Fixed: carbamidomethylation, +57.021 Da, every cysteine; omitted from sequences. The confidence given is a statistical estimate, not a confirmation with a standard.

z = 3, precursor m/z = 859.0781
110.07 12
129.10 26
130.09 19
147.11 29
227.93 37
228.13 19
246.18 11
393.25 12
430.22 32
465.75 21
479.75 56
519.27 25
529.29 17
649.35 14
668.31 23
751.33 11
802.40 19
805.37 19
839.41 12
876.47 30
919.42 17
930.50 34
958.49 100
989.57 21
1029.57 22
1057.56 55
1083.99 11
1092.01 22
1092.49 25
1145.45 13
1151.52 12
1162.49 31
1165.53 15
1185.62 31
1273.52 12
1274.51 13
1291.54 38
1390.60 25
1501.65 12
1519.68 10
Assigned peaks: 147.11 -> y1; 246.18 -> y2; 393.25 -> y3; 668.31 -> y5; 805.37 -> y6; 919.42 -> y7; 1162.49 -> y9; 1291.54 -> y10; 1390.60 -> y11; 519.27 -> b4; 802.40 -> b6; 430.22 -> b7++; 958.49 -> b8; 479.75 -> b8++; 1057.56 -> b9; 529.29 -> b9++; 1185.62 -> b10; 1092.01 -> b18++; 1165.53 -> b19++; 129.10 -> y1-H2O; 130.09 -> y1-NH3; 1273.52 -> y10-H2O; 1274.51 -> y10-NH3; 1501.65 -> y12-NH3; 751.33 -> y12-NH3++; 930.50 -> a8; 1029.57 -> a9; 228.13 -> int. VQ; 110.07 -> imm. H
Proposed peptide: ARQYPWGVVQVENENHCDFVK
Assignment confidence: high
Mods: only the fixed ones
Chemical formula: C114H167N33O34S
Error: +2.0 ppm
Measured neutral mass: 2574.212 Da

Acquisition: Species in the dataset: Mus musculus and Heterocephalus glaber. Recorded for this sample: extract: in-gel tryptic digest. Enzyme: trypsin. Data were collected with HCD fragmentation on Orbitrap Exploris 480.